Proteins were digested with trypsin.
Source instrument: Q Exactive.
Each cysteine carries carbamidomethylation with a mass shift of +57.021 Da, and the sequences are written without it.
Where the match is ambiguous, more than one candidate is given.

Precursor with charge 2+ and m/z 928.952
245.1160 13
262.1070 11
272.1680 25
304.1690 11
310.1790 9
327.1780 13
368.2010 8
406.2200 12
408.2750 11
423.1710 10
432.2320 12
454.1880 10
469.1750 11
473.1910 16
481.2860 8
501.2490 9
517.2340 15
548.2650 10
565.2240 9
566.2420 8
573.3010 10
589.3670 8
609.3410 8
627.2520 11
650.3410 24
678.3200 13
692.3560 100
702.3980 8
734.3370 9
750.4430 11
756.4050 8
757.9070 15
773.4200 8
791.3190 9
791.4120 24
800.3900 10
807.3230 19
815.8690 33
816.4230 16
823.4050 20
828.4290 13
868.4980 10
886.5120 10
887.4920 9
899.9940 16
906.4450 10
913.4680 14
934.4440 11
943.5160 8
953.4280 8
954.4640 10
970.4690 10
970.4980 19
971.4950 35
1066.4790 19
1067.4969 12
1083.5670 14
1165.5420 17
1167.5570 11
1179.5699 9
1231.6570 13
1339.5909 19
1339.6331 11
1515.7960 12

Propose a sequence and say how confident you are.
IIYQCLNEMPDGLYK (0.99)

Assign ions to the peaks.
310.1790: y2
692.3560: y6
823.4050: y7
1066.4790: y9
1179.5699: y10
1339.5909: y11
734.3370: y12²⁺
815.8690: y13²⁺
678.3200: b5
791.4120: b6
1165.5420: b9
934.4440: y8-H2O

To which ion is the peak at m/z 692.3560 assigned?
What appears at m/z 692.3560 is y6, namely the last 6 residues (PDGLYK), charge 1+.

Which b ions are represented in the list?
b5, b6 and b9.